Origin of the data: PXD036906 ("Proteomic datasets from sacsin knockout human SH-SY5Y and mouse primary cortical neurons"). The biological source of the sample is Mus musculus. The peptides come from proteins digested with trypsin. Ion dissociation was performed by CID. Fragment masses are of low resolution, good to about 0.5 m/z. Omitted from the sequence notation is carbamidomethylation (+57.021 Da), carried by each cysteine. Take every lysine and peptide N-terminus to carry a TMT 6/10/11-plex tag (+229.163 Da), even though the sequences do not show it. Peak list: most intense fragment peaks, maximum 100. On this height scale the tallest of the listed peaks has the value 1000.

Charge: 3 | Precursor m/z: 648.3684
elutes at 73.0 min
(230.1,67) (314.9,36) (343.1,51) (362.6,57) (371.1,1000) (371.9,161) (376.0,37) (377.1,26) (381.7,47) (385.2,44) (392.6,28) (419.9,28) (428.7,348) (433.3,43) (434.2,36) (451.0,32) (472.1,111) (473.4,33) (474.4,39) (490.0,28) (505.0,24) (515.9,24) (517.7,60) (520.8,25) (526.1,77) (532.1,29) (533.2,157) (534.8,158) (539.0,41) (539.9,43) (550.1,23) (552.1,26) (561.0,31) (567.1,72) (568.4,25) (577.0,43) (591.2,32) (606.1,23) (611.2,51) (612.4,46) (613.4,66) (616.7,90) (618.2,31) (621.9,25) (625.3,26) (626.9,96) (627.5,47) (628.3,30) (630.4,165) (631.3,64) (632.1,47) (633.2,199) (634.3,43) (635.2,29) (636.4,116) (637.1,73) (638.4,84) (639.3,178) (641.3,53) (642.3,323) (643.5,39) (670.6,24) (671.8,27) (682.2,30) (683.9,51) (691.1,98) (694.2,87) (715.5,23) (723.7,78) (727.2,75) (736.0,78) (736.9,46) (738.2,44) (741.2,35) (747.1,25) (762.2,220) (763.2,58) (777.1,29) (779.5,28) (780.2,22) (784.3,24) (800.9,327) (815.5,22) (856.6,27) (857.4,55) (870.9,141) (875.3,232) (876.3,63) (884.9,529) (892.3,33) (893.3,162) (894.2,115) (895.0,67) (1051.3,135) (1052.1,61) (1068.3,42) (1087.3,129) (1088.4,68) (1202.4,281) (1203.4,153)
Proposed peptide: IFSNALPDDLRSPIR
Posterior probability: 99%
Mods: only the fixed ones
Theoretical neutral mass: 1942.0839 Da
Matched intensity: 50%
From protein: Nuclear receptor-binding protein 2 (Nrbp2, Q91V36)
Protein positions: 196-210
Order taken from the database: S3-N4, P7-D8, L10-R11, S12-I14
Assigned peaks: 371.1 y6++ | 884.9 b14++ | 428.7 y7++ | 800.9 y14++ | 642.3 prec-H2O+++ | 1202.4 b9 | 875.3 b6 | 762.2 b5 | 534.8 y9++ | 1203.4 b9 iso1 | 1087.3 b8 | 472.1 y4 | 691.1 b4 | 626.9 y11++ | 1088.4 b8 iso1 | 876.3 b6 iso1 | 763.2 b5 iso1 | 611.2 y5-NH3 | 343.1 b1 | 1068.3 y9 | 741.2 y6 | 591.2 y10++ | 490.0 b2